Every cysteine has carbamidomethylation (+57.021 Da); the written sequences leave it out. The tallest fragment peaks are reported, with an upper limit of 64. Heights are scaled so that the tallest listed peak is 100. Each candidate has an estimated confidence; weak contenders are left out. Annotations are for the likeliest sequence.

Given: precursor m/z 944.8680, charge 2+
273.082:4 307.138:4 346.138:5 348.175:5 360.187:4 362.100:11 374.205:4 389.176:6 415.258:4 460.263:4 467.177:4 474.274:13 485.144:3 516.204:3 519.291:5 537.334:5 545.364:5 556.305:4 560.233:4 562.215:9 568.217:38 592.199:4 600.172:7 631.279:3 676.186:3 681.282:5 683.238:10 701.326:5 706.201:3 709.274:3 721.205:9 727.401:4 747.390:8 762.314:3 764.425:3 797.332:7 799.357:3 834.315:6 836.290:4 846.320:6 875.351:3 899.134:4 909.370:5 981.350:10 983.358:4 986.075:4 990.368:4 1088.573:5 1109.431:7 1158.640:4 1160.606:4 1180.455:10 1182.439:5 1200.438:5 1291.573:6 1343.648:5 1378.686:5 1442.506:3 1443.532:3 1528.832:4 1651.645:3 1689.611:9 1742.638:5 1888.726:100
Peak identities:
- precursor, 1888.726
- y4, 568.217
- internal MDD, 362.100
- y7, 981.350
- y9, 1180.455
- y5, 721.205
- b5, 562.215
- y8, 1109.431
- b14, 1742.638
- y2, 307.138
- y3, 467.177
- y13-NH3²⁺, 836.290
- b7-H2O, 762.314
- b6, 709.274
Shortlist:
1. TVMDDFAQFLDTCCK plus a potassium ion in place of a proton (+37.956 Da), site not determined - very likely
Taxon: Mus musculus
Precursor neutral mass: 1887.721 Da

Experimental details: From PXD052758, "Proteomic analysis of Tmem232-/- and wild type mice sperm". Sample organism: Mus musculus. Recorded for this sample: material: sperm from caudal epididymis; time: 8 weeks old; multiplexed genotypes: Tmem232 knockout and wild type. Cleavage enzyme: trypsin. Spectrometer: timsTOF Pro. Fragment m/z values are singly charged equivalents where a charge could be assigned, and as recorded otherwise.